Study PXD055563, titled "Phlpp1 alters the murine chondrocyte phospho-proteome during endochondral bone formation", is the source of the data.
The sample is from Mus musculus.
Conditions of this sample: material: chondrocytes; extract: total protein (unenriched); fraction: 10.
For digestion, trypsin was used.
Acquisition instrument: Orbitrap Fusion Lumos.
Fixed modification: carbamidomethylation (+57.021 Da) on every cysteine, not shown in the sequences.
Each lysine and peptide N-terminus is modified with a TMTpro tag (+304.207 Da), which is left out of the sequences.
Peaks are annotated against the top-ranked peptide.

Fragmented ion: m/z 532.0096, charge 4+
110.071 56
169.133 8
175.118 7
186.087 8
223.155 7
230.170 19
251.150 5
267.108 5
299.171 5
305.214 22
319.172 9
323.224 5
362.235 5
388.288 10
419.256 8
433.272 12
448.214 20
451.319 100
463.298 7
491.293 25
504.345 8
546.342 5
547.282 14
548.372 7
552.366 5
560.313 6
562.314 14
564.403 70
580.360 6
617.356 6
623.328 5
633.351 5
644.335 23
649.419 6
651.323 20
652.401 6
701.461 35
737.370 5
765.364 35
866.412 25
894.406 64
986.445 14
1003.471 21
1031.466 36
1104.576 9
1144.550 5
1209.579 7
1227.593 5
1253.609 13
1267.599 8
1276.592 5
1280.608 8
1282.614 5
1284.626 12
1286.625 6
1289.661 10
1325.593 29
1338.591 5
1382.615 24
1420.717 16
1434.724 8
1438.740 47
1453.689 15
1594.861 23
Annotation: y(1) (175.118), y(3) (319.172), y(4) (448.214), y(5) (547.282), y(6) (644.335), b(1) (362.235), b(2) (433.272), b(3) (562.314), b(4) (633.351), b(11) (1325.593), b(12) (1382.615), cleaved tag (305.214)
Peptide call: GAEAANVTGPDGVPVEGSR, carrying a calcium ion in place of two protons (+37.947 Da) at an undetermined site
P(correct): 90%
Observed mass: 2124.009 Da